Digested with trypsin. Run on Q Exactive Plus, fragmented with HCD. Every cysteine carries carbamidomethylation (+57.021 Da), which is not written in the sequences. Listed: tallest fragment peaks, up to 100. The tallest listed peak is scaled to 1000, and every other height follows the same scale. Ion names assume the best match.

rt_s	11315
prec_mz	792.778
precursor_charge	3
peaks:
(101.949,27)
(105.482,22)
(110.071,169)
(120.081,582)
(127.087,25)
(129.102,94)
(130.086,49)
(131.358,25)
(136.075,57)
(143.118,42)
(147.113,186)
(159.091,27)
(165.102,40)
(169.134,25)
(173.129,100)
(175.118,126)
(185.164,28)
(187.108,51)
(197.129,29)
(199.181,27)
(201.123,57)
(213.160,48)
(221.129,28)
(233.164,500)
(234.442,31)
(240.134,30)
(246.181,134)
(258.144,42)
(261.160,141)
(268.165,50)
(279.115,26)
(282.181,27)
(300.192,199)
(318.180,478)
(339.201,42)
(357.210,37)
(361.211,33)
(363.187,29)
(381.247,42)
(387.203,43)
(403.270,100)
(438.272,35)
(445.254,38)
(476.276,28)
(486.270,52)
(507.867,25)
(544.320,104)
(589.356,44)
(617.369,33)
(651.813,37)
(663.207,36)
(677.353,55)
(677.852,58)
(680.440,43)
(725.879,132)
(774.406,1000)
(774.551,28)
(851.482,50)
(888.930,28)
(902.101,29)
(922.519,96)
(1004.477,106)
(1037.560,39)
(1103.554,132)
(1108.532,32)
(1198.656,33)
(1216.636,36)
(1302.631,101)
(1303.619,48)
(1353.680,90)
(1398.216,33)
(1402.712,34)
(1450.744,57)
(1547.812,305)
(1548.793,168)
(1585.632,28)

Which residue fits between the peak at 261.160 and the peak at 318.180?
Between the peaks lies a gap of 57.020, matching glycine (G), for which the residue mass is 57.021.

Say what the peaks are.
110.071 -> imm(H) | 120.081 -> imm(F) | 129.102 -> y1-18 | 130.086 -> y1-17 | 147.113 -> y1 | 169.134 -> int. VP-28 | 173.129 -> int. LS-28 | 185.164 -> int. VL-28 | 187.108 -> int. SV | 197.129 -> int. VP | 201.123 -> int. LS | 213.160 -> int. VL | 233.164 -> a2 | 240.134 -> int. GLS-18 | 246.181 -> y2 | 258.144 -> int. GLS | 261.160 -> b2 | 282.181 -> int. LSV-18 | 300.192 -> int. LSV | 318.180 -> b3 | 357.210 -> int. GLSV | 361.211 -> y3 | 445.254 -> int. PPHI | 544.320 -> int. PPHIV | 617.369 -> b6 | 677.353 -> y12(2+) | 677.852 -> y12(2+) 13C | 725.879 -> y13(2+) | 774.406 -> y14(2+) | 1004.477 -> y9 | 1103.554 -> y10 | 1216.636 -> y11 | 1450.744 -> y13 | 1547.812 -> y14

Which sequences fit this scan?
- IFGLSVLVPPHIVGENTLEDVK - very high, 99%

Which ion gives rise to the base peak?
m/z 774.406 represents y14(2+), namely the last 14 residues (PPHIVGENTLEDVK), charge 2+.

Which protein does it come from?
Hemicentin-1 (HMCN1, Q96RW7), residues 2469 to 2490.